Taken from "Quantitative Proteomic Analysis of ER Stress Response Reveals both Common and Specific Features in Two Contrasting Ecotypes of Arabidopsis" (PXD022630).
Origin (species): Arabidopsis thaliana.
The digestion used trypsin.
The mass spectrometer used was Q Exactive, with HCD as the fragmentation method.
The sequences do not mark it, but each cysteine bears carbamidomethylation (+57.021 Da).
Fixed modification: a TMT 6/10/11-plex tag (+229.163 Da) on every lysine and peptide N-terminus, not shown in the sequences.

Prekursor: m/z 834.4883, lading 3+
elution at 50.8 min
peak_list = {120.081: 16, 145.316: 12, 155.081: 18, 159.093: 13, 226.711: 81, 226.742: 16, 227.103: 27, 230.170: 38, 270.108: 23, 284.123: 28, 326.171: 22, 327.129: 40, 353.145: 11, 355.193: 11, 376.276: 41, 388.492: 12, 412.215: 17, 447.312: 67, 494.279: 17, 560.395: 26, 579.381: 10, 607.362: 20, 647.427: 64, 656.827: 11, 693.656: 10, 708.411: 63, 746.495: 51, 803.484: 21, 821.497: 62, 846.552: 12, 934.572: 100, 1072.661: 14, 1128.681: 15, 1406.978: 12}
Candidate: YTITLLPGDGIGPEVVSIAK (very high)
Chemical formula: C110[13C]8H195N23[15N]2O33 | Theoretical neutral mass: 2500.4558 Da | Mass error: -5.1 ppm | Share of listed intensity explained: 74% | Cleavages seen: 11 of 19 | Observed mass: 2500.443 Da | Stretches of unproven order: Y1-T2, P7-I11, G12-V15
Labelled peaks: 376.276 (y1); 447.312 (y2); 560.395 (y3); 647.427 (y4); 746.495 (y5); 1128.681 (y9); 494.279 (b2); 607.362 (b3); 708.411 (b4); 821.497 (b5); 934.572 (b6); 803.484 (b5-H2O); 155.081 (PG internal); 227.103 (PE internal); 270.108 (PGD internal); 284.123 (GPE internal); 326.171 (PEV internal); 327.129 (PGDG internal); 230.170 (intact tag)